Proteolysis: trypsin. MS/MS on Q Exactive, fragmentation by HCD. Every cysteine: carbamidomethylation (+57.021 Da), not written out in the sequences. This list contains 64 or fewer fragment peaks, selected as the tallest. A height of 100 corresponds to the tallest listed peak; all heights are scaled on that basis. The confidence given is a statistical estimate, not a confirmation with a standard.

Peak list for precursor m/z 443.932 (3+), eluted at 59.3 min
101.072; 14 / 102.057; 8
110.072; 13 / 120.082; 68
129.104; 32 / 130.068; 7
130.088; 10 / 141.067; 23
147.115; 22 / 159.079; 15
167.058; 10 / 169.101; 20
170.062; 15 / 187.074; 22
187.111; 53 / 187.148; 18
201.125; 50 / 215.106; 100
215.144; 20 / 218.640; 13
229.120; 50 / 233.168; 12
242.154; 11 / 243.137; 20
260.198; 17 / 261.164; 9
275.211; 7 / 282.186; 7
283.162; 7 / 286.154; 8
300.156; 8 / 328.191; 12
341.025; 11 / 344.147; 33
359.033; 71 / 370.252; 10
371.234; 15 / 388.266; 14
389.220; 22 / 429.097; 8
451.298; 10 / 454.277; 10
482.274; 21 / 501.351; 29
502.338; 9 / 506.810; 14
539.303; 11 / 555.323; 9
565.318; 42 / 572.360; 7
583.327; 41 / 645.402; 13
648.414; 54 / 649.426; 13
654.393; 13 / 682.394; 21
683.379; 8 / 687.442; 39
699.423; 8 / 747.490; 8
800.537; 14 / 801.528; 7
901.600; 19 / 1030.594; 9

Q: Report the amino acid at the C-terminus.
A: Lysine, K.

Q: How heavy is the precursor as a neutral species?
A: Taking the proton mass 1.00728 off the m/z and then multiplying by 3 gives 1328.774 Da.

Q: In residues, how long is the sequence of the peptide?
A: Number of residues: 12.

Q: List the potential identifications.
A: ADIETIGEILKK
Confidence: 99%
Runners-up: none close

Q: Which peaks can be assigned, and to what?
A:
| m/z | ion |
|---|---|
| 102.057 | immonium E |
| 129.104 | y1-H2O |
| 130.088 | y1-NH3 |
| 147.115 | y1 |
| 159.079 | a2 |
| 187.074 | b2 |
| 275.211 | y2 |
| 300.156 | b3 |
| 451.298 | y8^2 |
| 506.810 | y9-H2O^2 |
| 572.360 | y10^2 |
| 583.327 | b11-H2O^2 |
| 687.442 | y6 |
| 800.537 | y7 |
| 901.600 | y8 |

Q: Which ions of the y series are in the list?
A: y1, y2, y6, y7, y8 and y10.

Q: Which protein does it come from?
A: Heterogeneous nuclear ribonucleoprotein K (HNRNPK, P61978), residues 92 to 103.

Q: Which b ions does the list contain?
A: b2 and b3.